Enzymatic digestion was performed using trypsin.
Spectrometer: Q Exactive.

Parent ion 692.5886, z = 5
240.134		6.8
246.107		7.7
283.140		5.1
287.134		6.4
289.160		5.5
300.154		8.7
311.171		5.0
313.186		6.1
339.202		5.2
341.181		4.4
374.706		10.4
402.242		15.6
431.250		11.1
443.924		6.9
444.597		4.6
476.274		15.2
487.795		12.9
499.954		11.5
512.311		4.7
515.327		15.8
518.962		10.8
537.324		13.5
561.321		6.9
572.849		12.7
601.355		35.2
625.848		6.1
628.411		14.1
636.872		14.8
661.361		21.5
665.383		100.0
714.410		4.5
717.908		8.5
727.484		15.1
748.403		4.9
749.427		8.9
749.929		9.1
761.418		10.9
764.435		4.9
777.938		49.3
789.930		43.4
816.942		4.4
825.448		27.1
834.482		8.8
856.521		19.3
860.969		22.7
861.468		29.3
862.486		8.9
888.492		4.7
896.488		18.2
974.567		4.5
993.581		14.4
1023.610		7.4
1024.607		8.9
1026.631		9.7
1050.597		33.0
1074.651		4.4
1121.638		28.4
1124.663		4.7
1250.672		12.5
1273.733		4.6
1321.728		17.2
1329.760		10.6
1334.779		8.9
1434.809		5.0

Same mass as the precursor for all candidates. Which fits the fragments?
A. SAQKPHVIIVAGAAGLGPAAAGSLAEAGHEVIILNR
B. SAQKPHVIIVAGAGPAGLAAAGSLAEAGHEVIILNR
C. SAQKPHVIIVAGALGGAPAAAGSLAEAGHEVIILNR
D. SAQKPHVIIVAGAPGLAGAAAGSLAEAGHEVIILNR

The answer is SAQKPHVIIVAGAGPAGLAAAGSLAEAGHEVIILNR, option B. Count of matched b and y ions: 32 for A, 40 for B, 32 for C and 33 for D.

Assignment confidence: secure
Peak annotations: 283.140 [GAGP internal], 287.134 [b(3)+], 289.160 [y(2)+], 313.186 [AGLA internal], 339.202 [PAGL internal], 374.706 [b(7)++], 402.242 [y(3)+], 431.250 [b(8)++], 443.924 [b(14)+++], 476.274 [b(15)+++], 487.795 [b(9)++], 499.954 [b(16)+++], 515.327 [y(4)+], 518.962 [b(17)+++], 537.324 [b(10)++], 561.321 [y(10)++], 572.849 [b(11)++], 601.355 [b(12)++], 625.848 [y(11)++], 628.411 [y(5)+], 636.872 [b(13)++], 661.361 [y(12)++], 665.383 [b(14)++], 717.908 [y(13)++], 727.484 [y(6)+], 748.403 [b(7)+], 749.427 [b(16)++], 749.929 [b(16)++ isotope], 761.418 [y(14)++], 777.938 [b(17)++], 789.930 [y(15)++], 816.942 [y(16)-NH3++], 825.448 [y(16)++], 834.482 [b(18)++], 856.521 [y(7)+], 860.969 [y(17)++], 861.468 [y(17)++ isotope], 896.488 [y(18)++], 974.567 [b(9)+], 993.581 [y(8)+], 1050.597 [y(9)+], 1121.638 [y(10)+], 1250.672 [y(11)+], 1321.728 [y(12)+], 1329.760 [b(14)+], 1434.809 [y(13)+]